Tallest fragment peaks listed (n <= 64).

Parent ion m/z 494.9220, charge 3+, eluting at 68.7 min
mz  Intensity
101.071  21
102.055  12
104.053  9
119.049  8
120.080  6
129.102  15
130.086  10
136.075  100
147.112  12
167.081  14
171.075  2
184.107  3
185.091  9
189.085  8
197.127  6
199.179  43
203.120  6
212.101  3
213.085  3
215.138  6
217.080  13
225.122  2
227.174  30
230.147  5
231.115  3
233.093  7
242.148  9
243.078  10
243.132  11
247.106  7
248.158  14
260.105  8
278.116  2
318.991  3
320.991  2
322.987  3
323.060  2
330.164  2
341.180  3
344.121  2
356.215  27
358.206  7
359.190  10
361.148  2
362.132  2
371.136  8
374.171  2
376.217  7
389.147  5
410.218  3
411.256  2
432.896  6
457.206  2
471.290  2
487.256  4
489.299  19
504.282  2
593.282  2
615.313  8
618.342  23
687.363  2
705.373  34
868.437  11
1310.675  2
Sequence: LLEMQYSELQTK
How sure: 0.99
PTMs: none
Theoretical neutral mass: 1481.7436 Da
Intensity explained: 80%
Protein's organism: Brugia malayi
Measured neutral mass: 1481.744 Da
Residues the ladder does not order: none
Annotated peaks: Y immonium at 136.08 | a2 at 199.18 | y6 at 705.37 | b2 at 227.17 | b3 at 356.22 | y5 at 618.34 | Q immonium at 101.07 | y4 at 489.30 | y1-H2O at 129.10 | y2 at 248.16 | int. SE at 217.08 | E immonium at 102.06 | y1 at 147.11 | int. LE at 243.13 | y7 at 868.44 | y1-NH3 at 130.09 | y3-NH3 at 359.19 | int. LQ at 242.15 | M immonium at 104.05 | int. MQ at 260.11 | b5 at 615.31 | int. EMQ-H2O at 371.14 | int. SE-CO at 189.09 | y3 at 376.22 | y3-H2O at 358.21 | int. LE-CO at 215.14 | int. EMQ at 389.15 | y2-H2O at 230.15 | b4 at 487.26 | y6-H2O at 687.36 | int. LE-H2O at 225.12 | int. LEM at 374.17 | int. SEL at 330.16 | y4-H2O at 471.29

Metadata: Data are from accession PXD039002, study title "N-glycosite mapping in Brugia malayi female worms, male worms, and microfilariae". Organism(s): Brugia malayi. Experimental condition: material: whole worms; time: adult female; treatment: PNGase F deglycosylation in 18O water; extract: total tryptic peptides (no enrichment). The proteins had been digested by trypsin. Fragment spectra were generated by HCD and measured on Q Exactive.